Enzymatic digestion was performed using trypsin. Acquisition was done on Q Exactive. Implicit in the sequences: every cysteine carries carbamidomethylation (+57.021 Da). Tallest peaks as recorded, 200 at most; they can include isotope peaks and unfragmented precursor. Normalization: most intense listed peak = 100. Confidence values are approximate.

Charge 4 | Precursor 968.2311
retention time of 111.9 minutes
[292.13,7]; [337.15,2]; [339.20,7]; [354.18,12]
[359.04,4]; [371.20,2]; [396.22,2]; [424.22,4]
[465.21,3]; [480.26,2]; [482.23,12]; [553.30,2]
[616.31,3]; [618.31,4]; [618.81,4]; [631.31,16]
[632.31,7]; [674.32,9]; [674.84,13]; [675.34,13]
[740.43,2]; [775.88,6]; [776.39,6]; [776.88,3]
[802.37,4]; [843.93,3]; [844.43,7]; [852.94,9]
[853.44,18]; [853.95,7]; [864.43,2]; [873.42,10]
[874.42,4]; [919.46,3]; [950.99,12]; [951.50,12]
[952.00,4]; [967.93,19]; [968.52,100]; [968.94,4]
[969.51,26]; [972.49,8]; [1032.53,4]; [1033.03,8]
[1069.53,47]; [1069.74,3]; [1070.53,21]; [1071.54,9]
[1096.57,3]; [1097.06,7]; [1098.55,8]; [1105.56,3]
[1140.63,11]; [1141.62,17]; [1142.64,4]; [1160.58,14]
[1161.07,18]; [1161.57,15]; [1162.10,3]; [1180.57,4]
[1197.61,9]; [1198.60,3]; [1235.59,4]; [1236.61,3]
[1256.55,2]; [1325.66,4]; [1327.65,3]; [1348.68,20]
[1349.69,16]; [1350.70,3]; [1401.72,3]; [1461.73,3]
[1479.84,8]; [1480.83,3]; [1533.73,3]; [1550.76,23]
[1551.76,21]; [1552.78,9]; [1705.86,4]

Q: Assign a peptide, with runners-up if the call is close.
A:
* RPPEQQQPHHIPTSAPVYQQPQQQPVAQSYGGYK, confident, 99%

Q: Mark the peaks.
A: int YQ at 292.13, int QQP at 354.18, int QPVA at 396.22, y(4) at 424.22, b(4) at 480.26, int QQQP at 482.23, int PTSAPV at 553.30, b(10)++ at 618.31, b(10)++ isotope at 618.81, y(6) at 674.32, b(11)++ at 674.84, b(11)++ isotope at 675.34, y(14)++ at 775.88, y(7) at 802.37, b(15)-H2O++ at 843.93, b(15)-NH3++ at 844.43, b(15)++ at 852.94, b(15)++ isotope at 853.44, b(7) at 864.43, y(8) at 873.42, y(8) isotope at 874.42, b(17)++ at 950.99, y(9) at 972.49, b(18)++ at 1032.53, b(18)++ isotope at 1033.03, y(10) at 1069.53, y(10) isotope at 1070.53, b(19)++ at 1096.57, b(19)++ isotope at 1097.06, b(9) at 1098.55, b(20)++ at 1160.58, b(20)++ isotope at 1161.07, b(20)++ 2nd isotope at 1161.57, y(11)-NH3 at 1180.57, y(11) at 1197.61, y(11) isotope at 1198.60, b(10) at 1235.59, y(12) at 1325.66, b(11) at 1348.68, b(11) isotope at 1349.69, b(11) 2nd isotope at 1350.70, y(14)-NH3 at 1533.73, y(14) at 1550.76, y(14) isotope at 1551.76